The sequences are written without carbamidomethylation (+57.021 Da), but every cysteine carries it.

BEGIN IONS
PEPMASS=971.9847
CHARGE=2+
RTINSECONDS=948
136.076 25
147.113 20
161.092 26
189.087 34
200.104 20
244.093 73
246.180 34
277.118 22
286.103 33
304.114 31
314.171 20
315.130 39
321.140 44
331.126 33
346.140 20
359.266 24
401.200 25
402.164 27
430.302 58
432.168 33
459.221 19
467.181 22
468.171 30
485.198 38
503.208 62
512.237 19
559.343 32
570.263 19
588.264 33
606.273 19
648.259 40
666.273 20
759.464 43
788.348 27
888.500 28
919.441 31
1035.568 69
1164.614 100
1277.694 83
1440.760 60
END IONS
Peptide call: TSDQAYIEFESIEAIVK
Posterior probability: 99%
Mods: none; Elemental formula: C87H135N19O31; Calculated mass: 1941.9571 Da; Precursor error: -1.2 ppm; Bond coverage: 14 of 16; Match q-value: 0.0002; Measured neutral mass: 1941.955 Da
Identified fragments: 1164.614 = y10, 1277.694 = y11, 244.093 = int(DQ), 1035.568 = y9, 503.208 = b5, 1440.760 = y12, 430.302 = y4, 759.464 = y7, 648.259 = b6-H2O, 315.130 = int(DQA), 485.198 = b5-H2O, 189.087 = b2, 246.180 = y2, 286.103 = b3-H2O, 432.168 = b4, 331.126 = int(SDQ), 559.343 = y5, 304.114 = b3, 888.500 = y8, 402.164 = int(SDQA), 161.092 = a2, 401.200 = int(SIEA), 136.076 = immonium Y, 359.266 = y3, 277.118 = int(EF), 147.113 = y1, 666.273 = b6, 200.104 = int(QA), 314.171 = int(IEA)

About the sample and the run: Sample details: material: cells. Peptides were produced with trypsin as the protease. For these measurements the instrument was Orbitrap Fusion Lumos.